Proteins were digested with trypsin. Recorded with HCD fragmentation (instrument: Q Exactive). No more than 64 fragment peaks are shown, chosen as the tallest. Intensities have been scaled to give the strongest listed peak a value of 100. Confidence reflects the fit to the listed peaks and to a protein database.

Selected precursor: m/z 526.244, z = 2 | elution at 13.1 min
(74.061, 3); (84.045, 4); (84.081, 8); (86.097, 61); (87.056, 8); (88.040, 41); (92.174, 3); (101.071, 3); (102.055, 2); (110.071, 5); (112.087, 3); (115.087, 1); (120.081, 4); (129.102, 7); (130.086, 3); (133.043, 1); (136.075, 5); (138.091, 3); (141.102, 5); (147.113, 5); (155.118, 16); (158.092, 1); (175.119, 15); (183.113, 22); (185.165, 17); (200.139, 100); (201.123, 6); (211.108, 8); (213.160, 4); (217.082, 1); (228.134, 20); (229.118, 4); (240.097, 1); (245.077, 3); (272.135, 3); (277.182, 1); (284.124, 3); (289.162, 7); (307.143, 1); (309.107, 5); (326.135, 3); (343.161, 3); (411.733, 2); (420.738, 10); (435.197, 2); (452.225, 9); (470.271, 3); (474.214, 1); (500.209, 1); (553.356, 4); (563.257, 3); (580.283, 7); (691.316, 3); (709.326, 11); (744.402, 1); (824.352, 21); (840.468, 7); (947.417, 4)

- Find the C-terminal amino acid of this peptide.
  Arginine, symbol R.

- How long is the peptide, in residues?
  It has 8 residues.

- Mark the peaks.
  200.139 (a2); 86.097 (imm. L/I); 88.040 (imm. D); 824.352 (y6); 228.134 (b2); 175.119 (y1); 709.326 (y5); 452.225 (y3); 87.056 (a1); 211.108 (b2-NH3); 580.283 (y4); 289.162 (y2); 201.123 (internal LD-CO); 136.075 (imm. Y); 229.118 (internal LD); 84.045 (imm. E-H2O); 326.135 (b3-NH3); 343.161 (b3); 101.071 (imm. Q); 563.257 (y4-NH3); 245.077 (internal DE); 112.087 (imm. R-NH3); 691.316 (y5-H2O); 272.135 (y2-NH3); 435.197 (y3-NH3); 102.055 (imm. E); 158.092 (y1-NH3); 217.082 (internal DE-CO)

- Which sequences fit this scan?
  NLDEQYNR
Chance of being right: 99%

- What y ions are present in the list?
  y1, y2, y3, y4, y5 and y6.